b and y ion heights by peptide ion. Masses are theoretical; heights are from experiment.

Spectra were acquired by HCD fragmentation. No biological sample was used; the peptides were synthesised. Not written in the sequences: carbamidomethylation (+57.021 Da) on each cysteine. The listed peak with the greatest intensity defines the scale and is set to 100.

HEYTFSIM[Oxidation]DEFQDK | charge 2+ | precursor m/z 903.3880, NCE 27
(147.113,8) [y_1]
(262.140,16) [y_2]
(267.109,100) [b_2]
(390.198,8) [y_3]
(430.172,24) [b_3]
(513.224,8) [b_8^2]
(531.220,12) [b_4]
(537.267,20) [y_4]
(666.309,16) [y_5]
(678.288,12) [b_5]
(765.320,8) [b_6]
(781.336,12) [y_6]
(878.404,4) [b_7]
(928.372,16) [y_7]
(1025.440,4) [b_8]
(1041.456,8) [y_8]
(1128.488,20) [y_9]
(1140.467,8) [b_9]
(1269.509,12) [b_10]
(1275.556,16) [y_10]
(1376.604,24) [y_11]
(1416.578,4) [b_11]
(1539.667,48) [y_12]
(1544.636,8) [b_12]
(1659.663,4) [b_13]
(1668.710,12) [y_13]

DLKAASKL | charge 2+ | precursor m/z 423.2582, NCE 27
(132.102,23) [y_1]
(229.118,20) [b_2]
(260.197,12) [y_2]
(309.203,74) [y_6^2]
(347.229,12) [y_3]
(357.711,12) [b_7^2]
(365.745,100) [y_7^2]
(418.266,23) [y_4]
(428.250,19) [b_4]
(489.303,85) [y_5]
(499.287,19) [b_5]
(586.320,22) [b_6]
(617.398,56) [y_6]
(714.414,15) [b_7]
(730.482,1) [y_7]

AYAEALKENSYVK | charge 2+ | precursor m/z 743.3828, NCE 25
(147.113,36) [y_1]
(235.108,43) [b_2]
(246.181,26) [y_2]
(306.145,26) [b_3]
(409.245,7) [y_3]
(434.232,1) [y_7^2]
(435.187,21) [b_4]
(490.774,1) [y_8^2]
(496.277,6) [y_4]
(506.225,26) [b_5]
(526.293,13) [y_9^2]
(539.264,5) [b_10^2]
(590.814,31) [y_10^2]
(610.320,16) [y_5]
(619.309,25) [b_6]
(626.333,100) [y_11^2]
(670.330,3) [b_12^2]
(707.864,29) [y_12^2]
(739.362,43) [y_6]
(747.404,4) [b_7]
(867.457,61) [y_7]
(876.446,10) [b_8]
(980.541,52) [y_8]
(990.489,4) [b_9]
(1051.578,49) [y_9]
(1077.521,17) [b_10]
(1180.621,22) [y_10]
(1240.584,22) [b_11]
(1251.658,34) [y_11]
(1339.653,19) [b_12]

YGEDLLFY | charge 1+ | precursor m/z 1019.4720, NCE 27
(182.081,3) [y_1]
(221.092,8) [b_2]
(329.150,31) [y_2]
(350.135,29) [b_3]
(442.234,7) [y_3]
(465.162,97) [b_4]
(555.318,5) [y_4]
(578.246,100) [b_5]
(691.330,58) [b_6]
(838.398,14) [b_7]

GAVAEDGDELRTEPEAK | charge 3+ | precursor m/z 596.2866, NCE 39
(129.066,22) [b_2]
(147.113,55) [y_1]
(218.150,100) [y_2]
(228.134,62) [b_3]
(299.171,7) [b_4]
(347.193,3) [y_3]
(444.245,59) [y_4]
(472.264,6) [y_8^2]
(536.785,11) [y_9^2]
(594.299,2) [y_10^2]
(622.810,29) [y_11^2]
(674.336,7) [y_6]
(680.323,26) [y_12^2]
(744.844,20) [y_13^2]
(780.363,35) [y_14^2]
(830.437,8) [y_7]
(943.521,12) [y_8]
(1072.563,11) [y_9]
(1187.590,8) [y_10]
(1244.612,19) [y_11]
(1359.639,18) [y_12]

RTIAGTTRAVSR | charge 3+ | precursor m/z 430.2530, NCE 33
(175.119,49) [y_1]
(262.151,13) [y_2]
(361.219,20) [y_3]
(371.240,15) [b_3]
(424.241,54) [y_8^2]
(429.251,21) [b_8^2]
(432.257,60) [y_4]
(442.277,10) [b_4]
(459.759,17) [y_9^2]
(464.770,6) [b_9^2]
(499.299,28) [b_5]
(514.304,14) [b_10^2]
(516.301,40) [y_10^2]
(557.820,35) [b_11^2]
(566.825,100) [y_11^2]
(600.346,15) [b_6]
(701.394,6) [b_7]

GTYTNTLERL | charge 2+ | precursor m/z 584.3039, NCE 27
(132.102,1) [y_1]
(159.076,13) [b_2]
(288.203,15) [y_2]
(322.140,5) [b_3]
(417.246,20) [y_3]
(423.187,13) [b_4]
(423.738,2) [y_7^2]
(505.269,14) [y_8^2]
(518.757,3) [b_9^2]
(530.330,31) [y_4]
(537.230,2) [b_5]
(631.377,43) [y_5]
(638.278,2) [b_6]
(745.420,86) [y_6]
(846.468,100) [y_7]
(1009.531,36) [y_8]
(1036.506,2) [b_9]

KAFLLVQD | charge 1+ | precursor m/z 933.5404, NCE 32
(200.139,7) [b_2]
(262.103,15) [y_2]
(347.208,21) [b_3]
(361.172,5) [y_3]
(460.292,64) [b_4]
(573.376,100) [b_5]
(672.444,83) [b_6]
(800.503,16) [b_7]

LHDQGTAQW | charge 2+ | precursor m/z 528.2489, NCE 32
(205.097,100) [y_1]
(251.150,35) [b_2]
(326.656,5) [b_6^2]
(333.156,15) [y_2]
(362.175,7) [b_7^2]
(366.177,26) [b_3]
(494.236,27) [b_4]
(551.257,22) [b_5]
(652.305,51) [b_6]
(723.342,67) [b_7]
(851.401,78) [b_8]

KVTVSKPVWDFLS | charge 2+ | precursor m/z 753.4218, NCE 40
(106.050,12) [y_1]
(219.134,87) [y_2]
(228.171,100) [b_2]
(329.218,50) [b_3]
(428.287,62) [b_4]
(513.311,25) [b_9^2]
(515.319,37) [b_5]
(570.824,25) [b_10^2]
(643.414,75) [b_6]
(839.535,25) [b_8]
(863.430,12) [y_7]
(1025.614,12) [b_9]

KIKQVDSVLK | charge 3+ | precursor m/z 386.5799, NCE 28
(147.113,100) [y_1]
(242.186,40) [b_2]
(249.674,4) [b_4^2]
(260.197,81) [y_2]
(299.208,6) [b_5^2]
(330.700,4) [y_6^2]
(356.721,13) [b_6^2]
(359.265,19) [y_3]
(370.281,11) [b_3]
(400.237,9) [b_7^2]
(446.297,79) [y_4]
(449.771,9) [b_8^2]
(458.777,55) [y_8^2]
(498.340,9) [b_4]
(506.314,4) [b_9^2]
(515.319,38) [y_9^2]
(561.324,85) [y_5]
(597.408,4) [b_5]
(660.393,30) [y_6]
(712.435,4) [b_6]
(788.451,28) [y_7]
(799.467,11) [b_7]
(898.536,13) [b_8]
(916.546,2) [y_8]

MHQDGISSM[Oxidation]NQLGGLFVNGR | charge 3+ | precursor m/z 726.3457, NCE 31
(175.119,2) [y_1]
(232.140,5) [y_2]
(269.107,19) [b_2]
(346.183,11) [y_3]
(397.165,8) [b_3]
(428.685,1) [b_8^2]
(445.252,14) [y_4]
(512.192,4) [b_4]
(559.224,5) [b_10^2]
(569.214,7) [b_5]
(592.320,26) [y_5]
(623.253,9) [b_11^2]
(682.298,26) [b_6]
(705.404,5) [y_6]
(762.426,18) [y_7]
(769.330,8) [b_7]
(819.447,100) [y_8]
(856.362,3) [b_8]
(932.531,39) [y_9]
(1003.397,6) [b_9]
(1060.590,4) [y_10]
(1117.440,4) [b_10]
(1174.633,5) [y_11]
(1245.499,2) [b_11]

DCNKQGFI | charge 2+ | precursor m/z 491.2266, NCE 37
(132.102,100) [y_1]
(276.065,62) [b_2]
(279.170,30) [y_2]
(352.145,3) [b_6^2]
(390.108,15) [b_3]
(464.250,10) [y_4]
(518.203,11) [b_4]
(592.345,18) [y_5]
(646.261,11) [b_5]
(703.283,33) [b_6]
(706.388,15) [y_6]
(850.351,4) [b_7]